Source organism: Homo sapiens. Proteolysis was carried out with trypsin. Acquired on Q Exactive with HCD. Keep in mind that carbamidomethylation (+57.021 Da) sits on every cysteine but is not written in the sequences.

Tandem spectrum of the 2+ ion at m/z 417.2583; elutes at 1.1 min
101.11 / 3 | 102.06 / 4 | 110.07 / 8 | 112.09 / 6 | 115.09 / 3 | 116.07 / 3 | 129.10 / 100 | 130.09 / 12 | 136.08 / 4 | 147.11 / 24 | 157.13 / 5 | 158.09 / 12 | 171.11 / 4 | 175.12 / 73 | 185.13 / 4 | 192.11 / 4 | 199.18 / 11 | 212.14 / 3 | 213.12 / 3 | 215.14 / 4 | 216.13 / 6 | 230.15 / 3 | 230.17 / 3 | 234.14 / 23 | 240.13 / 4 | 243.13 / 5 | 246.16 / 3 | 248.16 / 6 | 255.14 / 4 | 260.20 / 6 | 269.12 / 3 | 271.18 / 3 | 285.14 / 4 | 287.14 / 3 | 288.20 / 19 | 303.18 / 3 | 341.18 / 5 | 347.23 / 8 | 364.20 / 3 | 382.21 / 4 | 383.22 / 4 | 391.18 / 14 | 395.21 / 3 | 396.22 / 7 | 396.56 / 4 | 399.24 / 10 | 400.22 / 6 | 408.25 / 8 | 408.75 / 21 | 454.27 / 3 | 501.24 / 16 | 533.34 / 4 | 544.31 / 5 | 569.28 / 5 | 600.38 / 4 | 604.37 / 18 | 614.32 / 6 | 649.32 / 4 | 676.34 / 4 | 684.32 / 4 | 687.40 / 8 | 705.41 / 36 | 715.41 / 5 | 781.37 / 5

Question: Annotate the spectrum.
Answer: 147.11 is y(1) | 234.14 is y(2) | 347.23 is y(3) | 533.34 is y(5) | 604.37 is y(6) | 705.41 is y(7) | 230.15 is b(2) | 600.38 is b(6) | 687.40 is b(7) | 129.10 is y(1)-H2O | 130.09 is y(1)-NH3 | 216.13 is y(2)-H2O | 215.14 is y(4)-NH3++ | 212.14 is b(2)-H2O | 213.12 is b(2)-NH3 | 101.11 is a(1) | 408.25 is prec-H2O++ | 408.75 is prec-NH3++

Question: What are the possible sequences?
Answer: KTASVLSK, 99%